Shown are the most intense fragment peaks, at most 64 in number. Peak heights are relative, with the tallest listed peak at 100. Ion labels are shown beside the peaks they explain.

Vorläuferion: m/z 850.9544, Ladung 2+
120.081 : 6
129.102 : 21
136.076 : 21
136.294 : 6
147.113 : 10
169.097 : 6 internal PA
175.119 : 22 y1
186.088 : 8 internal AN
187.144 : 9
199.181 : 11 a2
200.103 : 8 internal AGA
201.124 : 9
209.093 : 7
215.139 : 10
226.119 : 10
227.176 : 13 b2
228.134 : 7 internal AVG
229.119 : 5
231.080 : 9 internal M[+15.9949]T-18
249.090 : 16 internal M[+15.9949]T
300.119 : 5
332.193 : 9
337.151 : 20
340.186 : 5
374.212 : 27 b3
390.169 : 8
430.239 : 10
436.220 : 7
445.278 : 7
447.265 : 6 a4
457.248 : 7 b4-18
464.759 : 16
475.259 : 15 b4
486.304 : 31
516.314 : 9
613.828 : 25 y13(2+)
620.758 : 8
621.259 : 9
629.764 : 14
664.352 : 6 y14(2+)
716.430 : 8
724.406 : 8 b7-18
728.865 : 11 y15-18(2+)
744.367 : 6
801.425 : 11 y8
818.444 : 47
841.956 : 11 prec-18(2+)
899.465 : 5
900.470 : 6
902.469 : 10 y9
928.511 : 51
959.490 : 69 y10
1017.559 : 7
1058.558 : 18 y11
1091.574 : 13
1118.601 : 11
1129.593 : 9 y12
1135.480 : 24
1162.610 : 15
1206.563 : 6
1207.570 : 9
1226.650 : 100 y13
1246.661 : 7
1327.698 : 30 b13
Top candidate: LLM[+15.9949]TPAVGTANELAGAR, probability 0.99
Mods: oxidation on M3
Monoisotopic mass: 1699.8927 Da
Mass error: +0.9 ppm
Backbone bonds with an ion: 10 of 16
Species: Drosophila melanogaster
Observed mass: 1699.894 Da
Stretches of unproven order: A10-L13, A14-A16

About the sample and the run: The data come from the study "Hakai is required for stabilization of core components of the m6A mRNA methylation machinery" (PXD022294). The specimen is from Drosophila melanogaster. Proteins were subjected to digestion with trypsin. Fragmentation by HCD; spectra measured on Q Exactive Plus.